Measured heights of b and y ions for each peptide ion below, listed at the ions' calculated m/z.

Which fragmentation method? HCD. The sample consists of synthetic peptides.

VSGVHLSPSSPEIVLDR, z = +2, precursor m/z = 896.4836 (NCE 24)
-----
mass=175.1190;height=16 = y1
mass=403.2299;height=5 = y3
mass=480.2565;height=30 = b5
mass=593.3406;height=74 = b6
mass=615.3824;height=3 = y5
mass=680.3726;height=68 = b7
mass=725.3884;height=65 = y13++
mass=803.4334;height=19 = y15++
mass=841.4778;height=9 = y7
mass=846.9494;height=4 = y16++
mass=1112.5946;height=84 = y10
mass=1199.6266;height=100 = y11
mass=1290.6688;height=4 = b13
mass=1312.7107;height=32 = y12
mass=1449.7697;height=4 = y13
mass=1617.8483;height=4 = b16
-----

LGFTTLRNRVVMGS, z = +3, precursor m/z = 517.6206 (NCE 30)
-----
mass=106.0499;height=3 = y1
mass=163.0713;height=1 = y2
mass=171.1128;height=7 = b2
mass=294.1118;height=1 = y3
mass=318.1812;height=1 = b3
mass=492.2487;height=1 = y5
mass=516.2925;height=1 = y9++
mass=520.2766;height=1 = b5
mass=530.3065;height=1 = b9++
mass=566.8164;height=4 = y10++
mass=617.3403;height=17 = y11++
mass=629.3749;height=3 = b11++
mass=690.8745;height=33 = y12++
mass=694.8952;height=3 = b12++
mass=719.3852;height=100 = y13++
mass=723.4059;height=5 = b13++
-----

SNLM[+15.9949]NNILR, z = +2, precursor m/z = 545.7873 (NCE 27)
-----
mass=175.1190;height=38 = y1
mass=202.0822;height=95 = b2
mass=288.2030;height=42 = y2
mass=315.1663;height=30 = b3
mass=388.7078;height=10 = y6++
mass=401.2871;height=17 = y3
mass=445.2498;height=79 = y7++
mass=462.2017;height=12 = b4
mass=502.2713;height=9 = y8++
mass=515.3300;height=20 = y4
mass=576.2446;height=3 = b5
mass=629.3729;height=92 = y5
mass=690.2875;height=2 = b6
mass=776.4083;height=100 = y6
mass=803.3716;height=5 = b7
mass=889.4924;height=54 = y7
mass=916.4557;height=2 = b8
-----

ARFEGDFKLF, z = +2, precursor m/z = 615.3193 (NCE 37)
-----
mass=166.0863;height=5 = y1
mass=228.1455;height=3 = b2
mass=279.1703;height=6 = y2
mass=338.6561;height=1 = b6++
mass=375.2139;height=1 = b3
mass=407.2653;height=2 = y3
mass=504.2565;height=6 = b4
mass=532.7798;height=15 = b9++
mass=561.2780;height=3 = b5
mass=676.3049;height=100 = b6
mass=823.3734;height=27 = b7
mass=951.4683;height=20 = b8
mass=1002.4931;height=1 = y8
mass=1064.5524;height=1 = b9
-----

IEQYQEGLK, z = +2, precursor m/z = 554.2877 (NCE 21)
-----
mass=147.1128;height=7 = y1
mass=243.1339;height=71 = b2
mass=260.1969;height=1 = y2
mass=317.2183;height=7 = y3
mass=369.1951;height=1 = y6++
mass=371.1925;height=21 = b3
mass=433.2243;height=25 = y7++
mass=446.2609;height=8 = y4
mass=497.7456;height=12 = y8++
mass=534.2559;height=4 = b4
mass=574.3195;height=13 = y5
mass=662.3144;height=2 = b5
mass=737.3828;height=38 = y6
mass=791.3570;height=2 = b6
mass=865.4414;height=100 = y7
mass=961.4625;height=4 = b8
mass=994.4840;height=24 = y8
-----

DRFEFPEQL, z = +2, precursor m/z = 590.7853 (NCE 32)
-----
mass=132.1019;height=9 = y1
mass=260.1605;height=9 = y2
mass=272.1353;height=3 = b2
mass=348.1610;height=2 = b5++
mass=396.6874;height=5 = b6++
mass=419.2037;height=2 = b3
mass=461.2087;height=2 = b7++
mass=486.2558;height=9 = y4
mass=548.2463;height=49 = b4
mass=633.3243;height=1 = y5
mass=695.3148;height=100 = b5
mass=792.3675;height=3 = b6
mass=921.4101;height=54 = b7
mass=1049.4686;height=11 = b8
-----

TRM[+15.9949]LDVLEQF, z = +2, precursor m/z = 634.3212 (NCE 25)
-----
mass=166.0863;height=19 = y1
mass=258.1561;height=2 = b2
mass=294.1448;height=43 = y2
mass=317.1549;height=1 = b5++
mass=366.6891;height=7 = b6++
mass=423.1874;height=6 = y3
mass=423.2311;height=15 = b7++
mass=487.7524;height=48 = b8++
mass=518.2755;height=7 = b4
mass=536.2715;height=7 = y4
mass=551.7817;height=15 = b9++
mass=633.3025;height=19 = b5
mass=635.3399;height=1 = y5
mass=732.3709;height=71 = b6
mass=750.3668;height=1 = y6
mass=845.4550;height=100 = b7
mass=974.4976;height=96 = b8
mass=1010.4863;height=1 = y8
mass=1102.5562;height=16 = b9
-----

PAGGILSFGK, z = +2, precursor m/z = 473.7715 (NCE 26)
-----
mass=147.1128;height=17 = y1
mass=169.0972;height=81 = b2
mass=204.1343;height=32 = y2
mass=226.1186;height=13 = b3
mass=283.1401;height=12 = b4
mass=351.2027;height=16 = y3
mass=396.2242;height=19 = b5
mass=438.2347;height=27 = y4
mass=509.3082;height=8 = b6
mass=551.3188;height=23 = y5
mass=596.3402;height=6 = b7
mass=664.4028;height=5 = y6
mass=721.4243;height=9 = y7
mass=743.4086;height=3 = b8
mass=778.4457;height=100 = y8
mass=800.4301;height=1 = b9
mass=849.4828;height=77 = y9
-----

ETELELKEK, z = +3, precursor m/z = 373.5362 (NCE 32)
-----
mass=147.1128;height=44 = y1
mass=202.6288;height=4 = y3++
mass=231.0975;height=29 = b2
mass=259.1708;height=28 = y4++
mass=276.1554;height=78 = y2
mass=323.6921;height=7 = y5++
mass=360.1401;height=2 = b3
mass=380.2342;height=30 = y6++
mass=404.2504;height=92 = y3
mass=444.7555;height=5 = y7++
mass=473.2242;height=2 = b4
mass=495.2793;height=2 = y8++
mass=517.3344;height=100 = y4
mass=646.3770;height=85 = y5
mass=759.4611;height=22 = y6
mass=888.5037;height=2 = y7
-----

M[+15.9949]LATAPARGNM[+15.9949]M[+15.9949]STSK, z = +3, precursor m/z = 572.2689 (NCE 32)
-----
mass=147.1128;height=17 = y1
mass=234.1448;height=17 = y2
mass=261.1267;height=72 = b2
mass=332.1638;height=43 = b3
mass=335.1925;height=5 = y3
mass=422.2245;height=6 = y4
mass=433.2115;height=5 = b4
mass=504.2487;height=2 = b5
mass=557.7526;height=1 = y10++
mass=569.2599;height=2 = y5
mass=601.3014;height=4 = b6
mass=606.2790;height=65 = y11++
mass=641.7975;height=34 = y12++
mass=672.3385;height=1 = b7
mass=692.3214;height=97 = y13++
mass=727.8400;height=100 = y14++
mass=784.3820;height=16 = y15++
mass=887.3597;height=2 = y8
mass=1211.5507;height=3 = y11
-----

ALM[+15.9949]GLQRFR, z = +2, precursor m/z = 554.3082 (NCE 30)
-----
mass=175.1190;height=100 = y1
mass=185.1284;height=61 = b2
mass=322.1874;height=21 = y2
mass=332.1638;height=11 = b3
mass=388.7299;height=32 = y6++
mass=462.2476;height=21 = y7++
mass=478.2885;height=11 = y3
mass=606.3470;height=10 = y4
mass=776.4526;height=22 = y6
mass=933.4975;height=11 = b8
-----

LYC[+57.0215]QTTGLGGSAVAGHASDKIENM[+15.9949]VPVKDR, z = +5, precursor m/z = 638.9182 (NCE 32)
-----
mass=175.1190;height=26 = y1
mass=277.1547;height=16 = b2
mass=290.1459;height=3 = y2
mass=307.6847;height=10 = y5++
mass=418.2408;height=7 = y3
mass=430.7366;height=2 = y7++
mass=437.1853;height=12 = b3
mass=448.9150;height=2 = y11+++
mass=487.7580;height=8 = y8++
mass=516.2679;height=2 = y13+++
mass=517.3093;height=3 = y4
mass=539.9470;height=1 = y14+++
mass=552.2793;height=10 = y9++
mass=565.2439;height=5 = b4
mass=585.6333;height=12 = y15+++
mass=604.6404;height=20 = y16+++
mass=608.8214;height=7 = y10++
mass=614.3621;height=100 = y5
mass=628.3195;height=50 = y17+++
mass=661.3423;height=35 = y18+++
mass=666.2916;height=7 = b5
mass=672.8688;height=7 = y11++
mass=685.0214;height=19 = y19+++
mass=713.4304;height=13 = y6
mass=714.0320;height=15 = y20+++
mass=730.3823;height=4 = y12++
mass=733.0392;height=20 = y21+++
mass=752.0463;height=68 = y22+++
mass=773.8983;height=12 = y13++
mass=789.7410;height=7 = y23+++
mass=808.7482;height=10 = y24+++
mass=809.4169;height=35 = y14++
mass=824.3607;height=21 = b7
mass=842.4307;height=5 = y25+++
mass=860.4658;height=6 = y7
mass=877.9464;height=12 = y15++
mass=906.4571;height=28 = y16++
mass=937.4448;height=2 = b8
mass=941.9756;height=30 = y17++
mass=974.5088;height=9 = y8
mass=991.5098;height=10 = y18++
mass=1027.0284;height=4 = y19++
mass=1070.5444;height=1 = y20++
mass=1103.5514;height=8 = y9
mass=1127.5659;height=4 = y22++
mass=1216.6354;height=1 = y10
mass=1344.7303;height=2 = y11
-----

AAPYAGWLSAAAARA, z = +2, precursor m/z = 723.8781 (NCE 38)
-----
mass=143.0815;height=6 = b2
mass=240.1343;height=11 = b3
mass=246.1561;height=4 = y2
mass=317.1932;height=5 = y3
mass=388.2303;height=8 = y4
mass=403.1976;height=11 = b4
mass=459.2674;height=12 = y5
mass=474.2347;height=3 = b5
mass=530.3045;height=18 = y6
mass=531.2562;height=4 = b6
mass=617.3365;height=67 = y7
mass=652.8409;height=4 = y13++
mass=688.3595;height=5 = y14++
mass=730.4206;height=63 = y8
mass=916.4999;height=29 = y9
mass=973.5214;height=100 = y10
mass=1044.5585;height=81 = y11
mass=1207.6218;height=32 = y12
mass=1304.6746;height=8 = y13
-----

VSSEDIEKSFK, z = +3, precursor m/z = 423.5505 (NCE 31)
-----
mass=147.1128;height=27 = y1
mass=187.1077;height=15 = b2
mass=294.1812;height=10 = y2
mass=376.2211;height=5 = y6++
mass=381.2133;height=22 = y3
mass=433.7346;height=16 = y7++
mass=498.2558;height=20 = y8++
mass=509.3082;height=23 = y4
mass=541.7719;height=65 = y9++
mass=585.2878;height=100 = y10++
mass=638.3508;height=39 = y5
mass=751.4349;height=25 = y6
mass=866.4618;height=54 = y7
mass=995.5044;height=24 = y8
-----